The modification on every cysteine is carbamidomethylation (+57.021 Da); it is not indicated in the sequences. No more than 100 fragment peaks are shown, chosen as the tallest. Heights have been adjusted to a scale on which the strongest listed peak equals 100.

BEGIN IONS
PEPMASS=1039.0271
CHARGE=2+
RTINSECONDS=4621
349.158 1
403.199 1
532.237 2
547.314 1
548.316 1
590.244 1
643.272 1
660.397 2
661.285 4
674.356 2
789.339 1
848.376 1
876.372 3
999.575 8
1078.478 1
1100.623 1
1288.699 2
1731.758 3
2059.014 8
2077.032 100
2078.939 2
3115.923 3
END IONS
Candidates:
- APSFEEQSTTPEILETGIK (99%)
PTMs: none
Calculated mass: 2076.0263 Da
Precursor error: +6.4 ppm
Protein: ATP synthase subunit beta, mitochondrial (atp2, P22068)
Protein positions: 167-185
Observed mass: 2076.040 Da
Order taken from the database: A1-F4, P11-I13, E15-K19
Peak assignments:
parent	2077.032
y9	999.575
b6	661.285
b8	876.372
y6	660.397
b5	532.237
y12	1288.699
b7	789.339
a8	848.376
y10	1100.623
y5	547.314
b10	1078.478
b4	403.199
b6-H2O	643.272

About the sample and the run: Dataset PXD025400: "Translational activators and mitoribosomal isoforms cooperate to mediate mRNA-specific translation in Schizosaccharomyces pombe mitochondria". organism=Schizosaccharomyces pombe 927. Conditions of this sample: material: mitochondria; extract: anti-cMyc immunoprecipitate. The digesting enzyme was trypsin. For these measurements the instrument was timsTOF Pro.